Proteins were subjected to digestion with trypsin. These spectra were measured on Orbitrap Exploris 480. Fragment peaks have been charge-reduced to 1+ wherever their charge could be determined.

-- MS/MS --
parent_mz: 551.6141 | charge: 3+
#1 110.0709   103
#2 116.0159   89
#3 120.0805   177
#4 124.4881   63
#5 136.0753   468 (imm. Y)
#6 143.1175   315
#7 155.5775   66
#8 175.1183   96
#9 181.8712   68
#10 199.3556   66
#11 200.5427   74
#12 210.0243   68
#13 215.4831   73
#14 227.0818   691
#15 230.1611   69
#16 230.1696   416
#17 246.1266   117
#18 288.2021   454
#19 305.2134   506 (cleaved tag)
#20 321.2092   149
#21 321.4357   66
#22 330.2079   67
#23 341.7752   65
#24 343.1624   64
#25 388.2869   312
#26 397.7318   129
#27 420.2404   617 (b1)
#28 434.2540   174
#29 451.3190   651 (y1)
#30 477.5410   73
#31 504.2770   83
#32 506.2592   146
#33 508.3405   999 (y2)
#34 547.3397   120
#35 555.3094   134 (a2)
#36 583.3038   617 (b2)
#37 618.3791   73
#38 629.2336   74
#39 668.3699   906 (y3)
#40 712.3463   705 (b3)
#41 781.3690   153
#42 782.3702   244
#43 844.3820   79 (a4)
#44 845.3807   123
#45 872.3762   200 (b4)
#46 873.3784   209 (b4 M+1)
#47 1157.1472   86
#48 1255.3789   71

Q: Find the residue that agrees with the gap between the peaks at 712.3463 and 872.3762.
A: Difference 160.0299, in line with cysteine (C) with carbamidomethylation (residue mass 160.0306).

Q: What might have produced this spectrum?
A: [TMTpro]-DYEC[Carbamidomethyl]LC[Carbamidomethyl]GK[TMTpro]
Assignment confidence: confident, 99%

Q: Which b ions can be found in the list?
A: b1, b2, b3 and b4.

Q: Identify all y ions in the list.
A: y1, y2 and y3.

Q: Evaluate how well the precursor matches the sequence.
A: Calculation gives m/z 551.6138, hence an error of +0.6 ppm.